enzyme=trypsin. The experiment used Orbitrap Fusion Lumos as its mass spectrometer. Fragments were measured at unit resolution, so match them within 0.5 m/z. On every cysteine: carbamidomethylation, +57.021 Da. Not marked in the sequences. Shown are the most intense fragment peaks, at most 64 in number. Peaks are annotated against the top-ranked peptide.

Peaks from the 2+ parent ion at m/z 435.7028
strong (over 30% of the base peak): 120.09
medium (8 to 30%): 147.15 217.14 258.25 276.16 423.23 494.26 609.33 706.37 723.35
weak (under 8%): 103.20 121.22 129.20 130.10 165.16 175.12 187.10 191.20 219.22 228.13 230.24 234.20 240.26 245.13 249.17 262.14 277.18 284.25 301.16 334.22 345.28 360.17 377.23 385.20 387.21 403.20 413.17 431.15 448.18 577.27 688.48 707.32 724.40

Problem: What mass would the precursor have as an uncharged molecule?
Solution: M = (m/z − 1.00728) × 2 = 869.391 Da.

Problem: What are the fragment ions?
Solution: 147.15 -> y1, 276.16 -> y2, 423.23 -> y3, 494.26 -> y4, 609.33 -> y5, 723.35 -> y6, 262.14 -> b2, 377.23 -> b3, 129.20 -> y1-H2O, 258.25 -> y2-H2O, 245.13 -> b2-NH3, 431.15 -> b4-NH3, 234.20 -> a2, 706.37 -> b6-H2O or y6-NH3

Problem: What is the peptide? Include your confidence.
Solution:
  FNDAFEK (prob. 99%)

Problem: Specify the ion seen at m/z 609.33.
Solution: For m/z 609.33, the assignment is y5: the last 5 residues (DAFEK), charge 1+.